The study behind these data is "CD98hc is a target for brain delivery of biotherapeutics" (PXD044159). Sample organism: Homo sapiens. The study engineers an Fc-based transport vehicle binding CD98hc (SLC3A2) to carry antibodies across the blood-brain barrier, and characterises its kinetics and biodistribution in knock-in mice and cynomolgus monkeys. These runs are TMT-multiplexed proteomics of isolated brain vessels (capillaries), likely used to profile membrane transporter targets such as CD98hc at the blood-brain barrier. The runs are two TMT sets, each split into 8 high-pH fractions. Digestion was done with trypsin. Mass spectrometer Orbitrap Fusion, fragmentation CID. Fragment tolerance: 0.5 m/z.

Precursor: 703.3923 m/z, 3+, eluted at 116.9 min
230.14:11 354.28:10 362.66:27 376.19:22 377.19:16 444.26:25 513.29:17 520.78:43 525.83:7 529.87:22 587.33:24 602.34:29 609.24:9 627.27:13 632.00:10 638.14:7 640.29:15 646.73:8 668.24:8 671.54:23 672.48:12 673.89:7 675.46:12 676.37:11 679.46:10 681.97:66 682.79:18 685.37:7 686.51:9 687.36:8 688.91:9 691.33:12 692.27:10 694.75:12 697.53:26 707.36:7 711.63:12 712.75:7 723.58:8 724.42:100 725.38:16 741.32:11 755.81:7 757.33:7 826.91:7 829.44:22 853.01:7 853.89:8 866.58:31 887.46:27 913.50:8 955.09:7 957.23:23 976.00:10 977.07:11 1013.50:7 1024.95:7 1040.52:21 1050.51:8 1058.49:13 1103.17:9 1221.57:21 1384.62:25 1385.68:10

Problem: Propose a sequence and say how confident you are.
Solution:
  [TMT6plex]-FPLIEQTYYPNHK[TMT6plex] 99%

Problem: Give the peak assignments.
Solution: {"y4++": 362.66, "y1": 376.19, "y5++": 444.26, "y2": 513.29, "b7-H2O++": 520.78, "y6++": 525.83, "b7++": 529.87, "b3": 587.33, "b8-H2O++": 602.34, "y3-H2O": 609.24, "y3": 627.27, "y8++": 640.29, "p-H2O+++": 697.53, "y4-NH3": 707.36, "y4": 724.42, "y4 iso1": 725.38, "b10++": 741.32, "b5": 829.44, "y12++": 866.58, "y5": 887.46, "b7-H2O": 1040.52, "y6": 1050.51, "b7": 1058.49, "b8": 1221.57, "b9": 1384.62, "b9 iso1": 1385.68}

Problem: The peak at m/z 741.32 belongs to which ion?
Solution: Identity of m/z 741.32: b10++ - the first 10 residues (FPLIEQTYYP), charge 2+.

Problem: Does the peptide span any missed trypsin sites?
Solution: No, none.